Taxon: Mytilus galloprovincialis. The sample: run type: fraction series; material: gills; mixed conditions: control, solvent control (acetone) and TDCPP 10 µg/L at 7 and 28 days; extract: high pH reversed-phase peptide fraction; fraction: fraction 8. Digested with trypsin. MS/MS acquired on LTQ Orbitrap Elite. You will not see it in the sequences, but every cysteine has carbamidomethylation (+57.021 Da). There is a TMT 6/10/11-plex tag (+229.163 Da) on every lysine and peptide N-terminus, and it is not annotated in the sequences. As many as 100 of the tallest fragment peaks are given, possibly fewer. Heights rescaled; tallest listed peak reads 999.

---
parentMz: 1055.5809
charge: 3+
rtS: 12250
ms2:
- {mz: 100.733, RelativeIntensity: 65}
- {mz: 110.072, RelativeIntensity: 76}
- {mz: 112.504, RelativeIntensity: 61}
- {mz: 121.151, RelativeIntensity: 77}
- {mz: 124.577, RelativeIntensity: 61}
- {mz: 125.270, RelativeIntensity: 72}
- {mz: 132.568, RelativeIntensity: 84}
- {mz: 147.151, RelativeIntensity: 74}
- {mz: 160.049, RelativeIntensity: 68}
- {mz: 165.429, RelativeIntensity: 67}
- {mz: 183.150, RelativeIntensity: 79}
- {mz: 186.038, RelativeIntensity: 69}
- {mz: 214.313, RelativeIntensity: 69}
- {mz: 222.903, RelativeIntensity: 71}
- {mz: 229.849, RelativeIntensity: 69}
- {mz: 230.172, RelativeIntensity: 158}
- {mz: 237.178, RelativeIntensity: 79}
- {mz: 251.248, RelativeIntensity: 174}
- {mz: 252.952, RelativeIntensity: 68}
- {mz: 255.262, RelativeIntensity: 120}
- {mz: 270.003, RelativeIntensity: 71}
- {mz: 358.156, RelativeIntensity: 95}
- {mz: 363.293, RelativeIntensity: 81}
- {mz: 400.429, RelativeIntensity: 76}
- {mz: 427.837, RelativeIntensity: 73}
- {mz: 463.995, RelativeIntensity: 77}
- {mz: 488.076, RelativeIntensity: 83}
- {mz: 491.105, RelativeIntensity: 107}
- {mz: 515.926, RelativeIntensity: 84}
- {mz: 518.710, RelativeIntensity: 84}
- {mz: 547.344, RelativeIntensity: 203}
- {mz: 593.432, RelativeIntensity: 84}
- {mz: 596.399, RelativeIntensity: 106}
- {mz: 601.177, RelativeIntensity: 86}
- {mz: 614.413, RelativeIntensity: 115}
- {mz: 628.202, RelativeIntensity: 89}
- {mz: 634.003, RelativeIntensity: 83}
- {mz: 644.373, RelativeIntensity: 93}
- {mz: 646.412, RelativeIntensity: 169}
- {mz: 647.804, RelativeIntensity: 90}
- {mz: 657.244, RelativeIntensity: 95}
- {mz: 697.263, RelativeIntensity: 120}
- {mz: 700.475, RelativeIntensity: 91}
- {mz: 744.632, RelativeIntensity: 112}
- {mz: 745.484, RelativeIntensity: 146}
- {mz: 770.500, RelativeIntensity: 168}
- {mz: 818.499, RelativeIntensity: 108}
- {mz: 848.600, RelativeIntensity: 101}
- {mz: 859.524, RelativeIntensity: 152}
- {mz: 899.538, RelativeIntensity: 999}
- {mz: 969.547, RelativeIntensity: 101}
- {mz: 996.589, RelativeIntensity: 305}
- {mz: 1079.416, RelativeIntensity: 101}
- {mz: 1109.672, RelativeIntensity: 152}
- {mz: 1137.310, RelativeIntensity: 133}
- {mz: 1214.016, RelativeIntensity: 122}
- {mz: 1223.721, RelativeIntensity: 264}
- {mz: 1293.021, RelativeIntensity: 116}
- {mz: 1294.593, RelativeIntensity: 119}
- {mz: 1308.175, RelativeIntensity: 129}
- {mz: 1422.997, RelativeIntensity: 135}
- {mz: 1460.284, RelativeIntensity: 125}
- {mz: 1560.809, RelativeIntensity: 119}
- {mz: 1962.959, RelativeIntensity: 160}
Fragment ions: b7 = 899.54, b8 = 996.59, b10 = 1223.72, y3 = 547.34, y4 = 646.41, b6 = 770.50, whole tag = 230.17, y6 = 859.52, b9 = 1109.67, y5 = 745.48, b4 = 614.41, b4-H2O = 596.40, immonium H = 110.07
Possible sequences: {"VLATVGEPINPEAWLWYHNVVGNK": "90%"}
Monoisotopic mass: 3163.7224 Da
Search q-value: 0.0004
Protein: acetate--CoA ligase (MGAL_10B092224A, A0A8B6DFH9)
Measured neutral mass: 3163.721 Da
Order not fixed by the main ion series: V1-T4, V5-G6, P11-H18, G22-K24